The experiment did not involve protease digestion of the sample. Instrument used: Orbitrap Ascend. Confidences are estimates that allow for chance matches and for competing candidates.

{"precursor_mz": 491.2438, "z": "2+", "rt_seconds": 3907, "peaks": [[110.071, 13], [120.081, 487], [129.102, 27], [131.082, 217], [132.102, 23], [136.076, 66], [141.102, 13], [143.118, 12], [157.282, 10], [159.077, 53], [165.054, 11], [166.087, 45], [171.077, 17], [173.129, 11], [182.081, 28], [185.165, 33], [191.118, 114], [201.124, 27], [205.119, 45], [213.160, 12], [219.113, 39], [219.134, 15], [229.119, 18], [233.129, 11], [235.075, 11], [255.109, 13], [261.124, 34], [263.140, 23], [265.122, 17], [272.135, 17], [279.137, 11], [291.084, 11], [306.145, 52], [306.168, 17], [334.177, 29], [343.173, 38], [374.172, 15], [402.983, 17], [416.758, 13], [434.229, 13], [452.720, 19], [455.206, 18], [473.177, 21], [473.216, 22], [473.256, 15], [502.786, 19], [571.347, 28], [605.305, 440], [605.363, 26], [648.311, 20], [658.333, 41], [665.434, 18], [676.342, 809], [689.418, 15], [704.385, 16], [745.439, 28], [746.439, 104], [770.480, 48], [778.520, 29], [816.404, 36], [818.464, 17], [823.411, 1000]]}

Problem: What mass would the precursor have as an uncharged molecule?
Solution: The m/z less the proton mass (1.00728), all multiplied by 2, is 980.473 Da.

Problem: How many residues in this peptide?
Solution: It contains 9 residues.

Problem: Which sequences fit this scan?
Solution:
* SAFADRPAF (99%)

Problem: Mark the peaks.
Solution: imm(F) 120.081 | a2 131.082 | b2 159.077 | y1 166.087 | y2-H2O 219.113 | int(DR) 272.135 | b3 306.145 | y3 334.177 | int(ADR) 343.173 | y4-NH3 473.256 | y5 605.305 | b6 648.311 | y6-H2O 658.333 | y6 676.342 | b8 816.404 | y7 823.411
Apparently also in the isolation window: VLAKPGVISV (2+), giving y2 205.119 | b2 213.160 | y6 571.347 | b7 665.434 | y8 770.480 | b8 778.520